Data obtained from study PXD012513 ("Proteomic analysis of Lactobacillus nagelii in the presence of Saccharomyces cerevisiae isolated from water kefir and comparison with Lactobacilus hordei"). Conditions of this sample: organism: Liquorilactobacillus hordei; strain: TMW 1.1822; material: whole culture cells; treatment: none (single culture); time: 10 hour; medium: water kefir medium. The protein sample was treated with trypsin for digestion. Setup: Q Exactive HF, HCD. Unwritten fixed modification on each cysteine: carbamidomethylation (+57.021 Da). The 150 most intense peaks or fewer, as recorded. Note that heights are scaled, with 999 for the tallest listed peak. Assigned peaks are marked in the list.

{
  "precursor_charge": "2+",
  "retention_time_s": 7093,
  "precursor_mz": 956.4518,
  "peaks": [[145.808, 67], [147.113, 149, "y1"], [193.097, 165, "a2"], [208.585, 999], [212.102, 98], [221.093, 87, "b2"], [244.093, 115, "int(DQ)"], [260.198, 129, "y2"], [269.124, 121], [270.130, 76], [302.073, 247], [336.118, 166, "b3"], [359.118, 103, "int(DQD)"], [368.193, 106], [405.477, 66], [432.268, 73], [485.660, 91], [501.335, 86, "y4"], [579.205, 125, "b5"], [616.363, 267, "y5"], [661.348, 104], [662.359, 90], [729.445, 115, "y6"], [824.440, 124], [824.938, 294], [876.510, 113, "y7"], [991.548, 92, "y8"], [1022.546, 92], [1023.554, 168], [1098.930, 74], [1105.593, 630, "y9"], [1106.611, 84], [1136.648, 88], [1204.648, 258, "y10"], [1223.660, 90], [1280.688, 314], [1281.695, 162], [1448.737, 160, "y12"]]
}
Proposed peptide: GYDQDEVNDFLDQIIK [0.99]
Elemental formula: C84H126N20O31 | Calculated monoisotopic mass: 1910.8898 Da | Error: -0.4 ppm | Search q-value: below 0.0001 | Neutral mass: 1910.889 Da | Order taken from the database: G1-Y2, Q13-I14